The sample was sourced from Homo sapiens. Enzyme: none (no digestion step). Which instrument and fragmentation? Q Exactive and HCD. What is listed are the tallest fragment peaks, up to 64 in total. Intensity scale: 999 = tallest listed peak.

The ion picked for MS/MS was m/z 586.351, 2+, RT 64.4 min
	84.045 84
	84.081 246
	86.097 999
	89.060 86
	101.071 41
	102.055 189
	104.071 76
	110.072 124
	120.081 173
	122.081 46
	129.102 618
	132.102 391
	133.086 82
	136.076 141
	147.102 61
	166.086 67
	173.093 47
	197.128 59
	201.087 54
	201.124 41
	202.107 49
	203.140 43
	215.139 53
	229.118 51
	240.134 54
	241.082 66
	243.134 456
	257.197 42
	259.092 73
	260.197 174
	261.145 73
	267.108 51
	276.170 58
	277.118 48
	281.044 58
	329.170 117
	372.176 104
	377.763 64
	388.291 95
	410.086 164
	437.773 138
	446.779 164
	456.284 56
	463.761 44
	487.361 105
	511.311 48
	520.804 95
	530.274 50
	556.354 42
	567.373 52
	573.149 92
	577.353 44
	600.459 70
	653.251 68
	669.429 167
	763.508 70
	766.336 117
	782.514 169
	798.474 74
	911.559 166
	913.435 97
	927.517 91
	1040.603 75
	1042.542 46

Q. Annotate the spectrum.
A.
m/z 84.045: imm(E-H2O)
m/z 84.081: imm(K-NH3)
m/z 86.097: imm(L/I)
m/z 102.055: imm(E)
m/z 132.102: y1
m/z 240.134: b2-H2O
m/z 243.134: y2-H2O
m/z 261.145: y2
m/z 372.176: y3-H2O
m/z 456.284: b8++
m/z 520.804: b9++
m/z 556.354: b5
m/z 577.353: prec-H2O++
m/z 669.429: b6
m/z 782.514: b7
m/z 911.559: b8
m/z 1040.603: b9

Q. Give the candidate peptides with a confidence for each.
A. KEKVAIIEEL - 99%